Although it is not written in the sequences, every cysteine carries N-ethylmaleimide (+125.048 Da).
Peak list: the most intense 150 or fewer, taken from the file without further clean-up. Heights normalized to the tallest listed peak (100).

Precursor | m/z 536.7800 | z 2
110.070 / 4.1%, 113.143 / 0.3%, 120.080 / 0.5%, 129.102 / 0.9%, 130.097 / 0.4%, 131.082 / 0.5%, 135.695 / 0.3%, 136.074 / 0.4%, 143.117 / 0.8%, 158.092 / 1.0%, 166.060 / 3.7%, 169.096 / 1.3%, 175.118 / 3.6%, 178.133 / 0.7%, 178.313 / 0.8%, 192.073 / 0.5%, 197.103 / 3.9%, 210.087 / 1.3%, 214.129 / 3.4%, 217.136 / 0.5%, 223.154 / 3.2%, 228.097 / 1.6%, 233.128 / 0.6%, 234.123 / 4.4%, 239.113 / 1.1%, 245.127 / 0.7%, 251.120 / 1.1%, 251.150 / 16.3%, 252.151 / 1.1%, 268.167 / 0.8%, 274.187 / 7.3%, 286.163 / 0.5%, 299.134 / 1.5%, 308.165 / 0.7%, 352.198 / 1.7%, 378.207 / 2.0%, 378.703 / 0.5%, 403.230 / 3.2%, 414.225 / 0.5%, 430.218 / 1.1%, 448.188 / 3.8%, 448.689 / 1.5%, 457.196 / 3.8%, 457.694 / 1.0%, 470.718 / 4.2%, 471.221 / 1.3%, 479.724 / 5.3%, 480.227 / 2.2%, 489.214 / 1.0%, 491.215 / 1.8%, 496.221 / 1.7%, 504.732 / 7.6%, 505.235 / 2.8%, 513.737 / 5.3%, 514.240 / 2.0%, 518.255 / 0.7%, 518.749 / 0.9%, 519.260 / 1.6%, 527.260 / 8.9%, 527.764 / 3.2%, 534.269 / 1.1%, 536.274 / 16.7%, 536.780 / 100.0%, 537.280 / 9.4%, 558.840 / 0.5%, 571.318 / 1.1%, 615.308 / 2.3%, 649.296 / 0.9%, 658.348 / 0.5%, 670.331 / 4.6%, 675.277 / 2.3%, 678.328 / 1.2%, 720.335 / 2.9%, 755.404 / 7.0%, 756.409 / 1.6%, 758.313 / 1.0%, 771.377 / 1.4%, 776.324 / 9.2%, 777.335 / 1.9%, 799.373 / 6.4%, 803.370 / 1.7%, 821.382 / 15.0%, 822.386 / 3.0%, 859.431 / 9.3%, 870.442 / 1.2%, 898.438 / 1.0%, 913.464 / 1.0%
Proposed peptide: GRPFPDEVR - 99%
Mods: none
Formula: C47H73N15O14
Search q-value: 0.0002
Peptide ends: one end was not made by the enzyme
Stretches of unproven order: G1-R2, P3-F4
Fragment assignments:
ion	m/z
precursor++	536.780
precursor++ isotope	537.280
y7	859.431
y2	274.187
b7	799.373
b6	670.331
b2-NH3	197.103
y1	175.118
b2	214.129
y3	403.230
y5	615.308
a7	771.377
a8	870.442
y4-NH3++	251.120
y7++	430.218
b8	898.438
y1-NH3	158.092
y4	518.255
immonium F	120.080

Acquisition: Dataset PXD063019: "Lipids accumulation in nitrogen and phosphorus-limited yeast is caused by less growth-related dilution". Species in the dataset: Yarrowia lipolytica and Rhodotorula toruloides. Sample details: strain: IFO0880; material: cells; method: label-free data-dependent acquisition, Orbitrap Fusion Lumos. Cleavage enzyme: trypsin. Fragmented by HCD.